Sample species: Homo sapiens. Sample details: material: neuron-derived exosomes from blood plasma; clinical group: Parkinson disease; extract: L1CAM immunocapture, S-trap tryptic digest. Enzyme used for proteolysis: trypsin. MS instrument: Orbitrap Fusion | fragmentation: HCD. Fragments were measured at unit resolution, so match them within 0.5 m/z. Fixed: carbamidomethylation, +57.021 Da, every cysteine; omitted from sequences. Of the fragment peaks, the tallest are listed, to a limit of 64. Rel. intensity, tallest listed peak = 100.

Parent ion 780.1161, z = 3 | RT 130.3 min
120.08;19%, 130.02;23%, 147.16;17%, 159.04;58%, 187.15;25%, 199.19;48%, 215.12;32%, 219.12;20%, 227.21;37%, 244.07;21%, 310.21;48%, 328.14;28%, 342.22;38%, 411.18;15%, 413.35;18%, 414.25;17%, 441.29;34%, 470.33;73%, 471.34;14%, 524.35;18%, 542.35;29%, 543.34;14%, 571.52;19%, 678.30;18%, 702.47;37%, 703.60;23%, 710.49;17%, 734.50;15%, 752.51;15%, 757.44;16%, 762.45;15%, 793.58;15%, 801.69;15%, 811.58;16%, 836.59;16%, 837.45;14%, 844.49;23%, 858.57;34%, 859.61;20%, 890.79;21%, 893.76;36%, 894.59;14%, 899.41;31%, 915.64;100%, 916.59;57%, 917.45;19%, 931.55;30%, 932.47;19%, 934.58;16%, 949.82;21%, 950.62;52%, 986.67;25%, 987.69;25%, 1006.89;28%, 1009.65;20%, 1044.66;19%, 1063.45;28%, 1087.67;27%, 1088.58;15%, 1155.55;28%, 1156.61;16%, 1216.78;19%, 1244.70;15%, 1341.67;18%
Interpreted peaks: y1 +K at 147.16 | y3^2+ +LI at 187.15 | y4 +P at 470.33 | y5 +T at 571.52 | y6 +M at 702.47 | y8 +GV at 858.57 | y9 +G at 915.64 | y10 +A at 986.67 | y11 +T at 1087.67 | y12 +E at 1216.78 | y18^2+ at 899.41 | y19^2+ +T at 949.82 | b2 +LL at 227.21 | b3 +D at 342.22 | b4 +V at 441.29 | b5 +T at 542.35 | b7 +PL at 752.51 | b10 +SLG at 1009.65 | b5-18 at 524.35 | b7-18 at 734.50 | b9-18 at 934.58 | a2 at 199.19 | a4 at 413.35 | a8 at 811.58 | y4 isotope at 471.34 | b5 isotope at 543.34 | y8 isotope at 859.61 | y9 isotope at 916.59 | y11 isotope at 1088.58
Rank 1: LLDVTPLSLGIETAGGVMTPLIK
How sure: confident
Precursor mass error: +1.5 ppm; Matched intensity: 51%; Cleavages seen: 16 of 22; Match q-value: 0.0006; Neutral mass: 2337.326 Da; Residues whose order the peaks leave open: P6-L7, S8-G10, G16-V17